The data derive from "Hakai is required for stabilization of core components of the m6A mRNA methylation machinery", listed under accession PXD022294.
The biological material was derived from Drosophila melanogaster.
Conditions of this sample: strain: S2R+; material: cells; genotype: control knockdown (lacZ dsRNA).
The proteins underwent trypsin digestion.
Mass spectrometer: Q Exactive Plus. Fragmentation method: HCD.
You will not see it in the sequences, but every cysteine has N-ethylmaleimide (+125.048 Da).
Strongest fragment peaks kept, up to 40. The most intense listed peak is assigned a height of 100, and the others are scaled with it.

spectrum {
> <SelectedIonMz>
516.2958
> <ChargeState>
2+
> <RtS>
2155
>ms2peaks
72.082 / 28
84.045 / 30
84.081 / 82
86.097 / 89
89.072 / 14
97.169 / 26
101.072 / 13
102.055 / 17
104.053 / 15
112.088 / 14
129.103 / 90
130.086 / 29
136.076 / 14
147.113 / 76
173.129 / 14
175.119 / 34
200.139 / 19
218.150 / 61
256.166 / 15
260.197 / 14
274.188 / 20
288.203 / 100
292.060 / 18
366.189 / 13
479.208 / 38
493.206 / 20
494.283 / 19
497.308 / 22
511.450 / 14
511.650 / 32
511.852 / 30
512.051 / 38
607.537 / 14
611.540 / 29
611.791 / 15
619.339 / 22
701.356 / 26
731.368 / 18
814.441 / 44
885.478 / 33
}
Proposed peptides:
1. TSRDQLLAK	highly likely
Mods: none; Molecular formula: C43H78N14O15; Calculated monoisotopic mass: 1030.5771 Da; Precursor error: -0.1 ppm; From protein: Ctr9, isoform A (Ctr9, Q7K0X3); Position in protein: 869-877; Taxon: Drosophila melanogaster; Residues whose order the peaks leave open: T1-L6
Ions assigned: [(147.11, "y1"), (218.15, "y2"), (701.36, "b6"), (814.44, "b7"), (885.48, "b8"), (129.10, "y1-H2O"), (130.09, "y1-NH3"), (200.14, "y2-H2O"), (84.05, "Q-NH3 immonium"), (84.08, "K-NH3 immonium"), (86.10, "L/I immonium"), (101.07, "Q immonium"), (112.09, "R-NH3 immonium")]